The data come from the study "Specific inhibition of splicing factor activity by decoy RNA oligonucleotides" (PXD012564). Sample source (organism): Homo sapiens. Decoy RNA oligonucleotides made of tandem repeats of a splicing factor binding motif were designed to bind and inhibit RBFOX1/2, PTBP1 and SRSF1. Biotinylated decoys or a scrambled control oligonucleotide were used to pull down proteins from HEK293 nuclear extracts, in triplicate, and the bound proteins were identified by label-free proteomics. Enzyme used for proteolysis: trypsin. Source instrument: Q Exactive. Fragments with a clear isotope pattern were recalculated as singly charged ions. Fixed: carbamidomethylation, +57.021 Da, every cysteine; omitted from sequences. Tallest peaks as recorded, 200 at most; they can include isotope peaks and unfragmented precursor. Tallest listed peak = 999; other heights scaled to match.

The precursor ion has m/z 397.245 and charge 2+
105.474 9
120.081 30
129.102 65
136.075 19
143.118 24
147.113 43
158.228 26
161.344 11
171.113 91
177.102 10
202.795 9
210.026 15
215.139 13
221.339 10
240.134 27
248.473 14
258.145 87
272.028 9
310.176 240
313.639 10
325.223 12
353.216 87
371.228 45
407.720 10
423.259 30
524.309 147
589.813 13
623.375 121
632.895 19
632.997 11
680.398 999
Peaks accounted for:
y1+: 147.113
y2+: 310.176
y5+: 623.375
y6+: 680.398
b2+: 171.113
y1-H2O+: 129.102
a2+: 143.118
int GLLS: 371.228
Imm-Y: 136.075
Possible identities:
  LGLLSYK	0.80
  LGLSLYK	0.15
The peaks leave doubt about the order of one residue pair.
Measured neutral mass: 792.475 Da